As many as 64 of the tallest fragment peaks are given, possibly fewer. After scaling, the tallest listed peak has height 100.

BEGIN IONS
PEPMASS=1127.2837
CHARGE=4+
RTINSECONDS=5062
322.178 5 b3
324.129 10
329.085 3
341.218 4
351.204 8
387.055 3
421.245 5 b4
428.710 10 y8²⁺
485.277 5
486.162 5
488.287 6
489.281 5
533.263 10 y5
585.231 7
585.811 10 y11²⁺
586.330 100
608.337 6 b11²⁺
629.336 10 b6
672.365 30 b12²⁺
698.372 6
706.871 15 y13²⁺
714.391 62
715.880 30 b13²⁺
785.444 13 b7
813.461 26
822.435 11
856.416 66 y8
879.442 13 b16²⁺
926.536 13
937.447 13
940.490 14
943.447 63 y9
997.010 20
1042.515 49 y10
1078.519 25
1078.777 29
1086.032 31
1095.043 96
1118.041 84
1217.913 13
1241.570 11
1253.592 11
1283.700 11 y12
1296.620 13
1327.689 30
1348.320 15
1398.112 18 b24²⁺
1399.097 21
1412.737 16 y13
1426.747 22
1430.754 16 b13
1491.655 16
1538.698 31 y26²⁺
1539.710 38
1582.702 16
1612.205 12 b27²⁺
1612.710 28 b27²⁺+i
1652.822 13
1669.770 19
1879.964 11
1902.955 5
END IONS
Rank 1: (pyro)-QLPVAHRPSVFQSPDDDEEEDYEQWLEIKVSPPEGAETR
ID confidence: 0.90
Elemental formula: C198H293N51O70
Monoisotopic mass: 4505.0935 Da
Error: +2.7 ppm
Explained intensity: 36%
Backbone bonds with an ion: 16 of 38
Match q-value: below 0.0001
Protein match: SURP and G-patch domain-containing protein 1 (Sugp1, Q8CH02)
Species: Mus musculus
Observed mass: 4505.106 Da
Order not shown by the fragments: Q1-P3, A5-H6, P8-F11, P14-D16, D17-Q24, W25-L26, P32-E34, G35-R39

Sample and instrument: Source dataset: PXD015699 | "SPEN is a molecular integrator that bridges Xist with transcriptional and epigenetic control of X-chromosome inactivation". Source species: Mus musculus. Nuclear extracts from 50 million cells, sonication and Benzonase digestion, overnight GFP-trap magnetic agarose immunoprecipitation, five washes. Experimental condition: material: nuclear extract; extract: GFP-trap immunoprecipitate. For digestion, trypsin was used. The peptide ions were fragmented by HCD; the mass spectrometer was Q Exactive HF-X.